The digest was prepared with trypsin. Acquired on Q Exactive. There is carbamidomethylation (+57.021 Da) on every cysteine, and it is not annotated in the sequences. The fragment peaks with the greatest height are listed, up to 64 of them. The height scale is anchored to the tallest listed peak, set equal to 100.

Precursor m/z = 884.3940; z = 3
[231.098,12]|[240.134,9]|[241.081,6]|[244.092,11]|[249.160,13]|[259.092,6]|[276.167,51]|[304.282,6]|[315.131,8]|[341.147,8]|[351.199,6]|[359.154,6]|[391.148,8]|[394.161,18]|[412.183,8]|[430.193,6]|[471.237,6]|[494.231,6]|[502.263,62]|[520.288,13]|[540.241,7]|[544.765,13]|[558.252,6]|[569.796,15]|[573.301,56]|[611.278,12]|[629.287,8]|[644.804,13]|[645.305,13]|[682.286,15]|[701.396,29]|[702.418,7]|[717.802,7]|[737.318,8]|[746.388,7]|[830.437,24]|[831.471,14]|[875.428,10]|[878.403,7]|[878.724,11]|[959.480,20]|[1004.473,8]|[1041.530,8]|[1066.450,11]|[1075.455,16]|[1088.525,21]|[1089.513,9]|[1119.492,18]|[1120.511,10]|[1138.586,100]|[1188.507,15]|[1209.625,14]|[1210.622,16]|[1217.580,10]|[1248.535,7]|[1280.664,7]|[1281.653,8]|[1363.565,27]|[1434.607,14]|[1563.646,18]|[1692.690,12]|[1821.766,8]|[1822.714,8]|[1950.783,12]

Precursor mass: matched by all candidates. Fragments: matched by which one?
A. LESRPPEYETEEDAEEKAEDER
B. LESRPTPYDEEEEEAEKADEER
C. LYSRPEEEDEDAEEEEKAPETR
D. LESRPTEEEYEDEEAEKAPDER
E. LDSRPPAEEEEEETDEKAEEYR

LYSRPEEEDEDAEEEEKAPETR, labeled C. Counting the matched b and y ions gives 0 for A, 0 for B, 27 for C, 0 for D and 0 for E.

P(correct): 99%
Annotation: internal-ET 231.10; internal-EE-H2O 241.08; a2 249.16; internal-EE 259.09; y2 276.17; y6^2+ 351.20; y8-H2O^2+ 471.24; b8-NH3^2+ 494.23; y4 502.26; b4 520.29; y9^2+ 544.77; y5 573.30; y11^2+ 644.80; y11^2+ isotope 645.31; b11^2+ 682.29; y6 701.40; b12^2+ 717.80; b6 746.39; y7 830.44; b7 875.43; prec-NH3^3+ 878.72; y8 959.48; b8 1004.47; y18^2+ 1066.45; b18^2+ 1075.46; y9 1088.53; b9 1119.49; b20^2+ 1188.51; y10 1217.58; b10 1248.54; b11 1363.57; b12 1434.61; b13 1563.65; b14 1692.69; b16 1950.78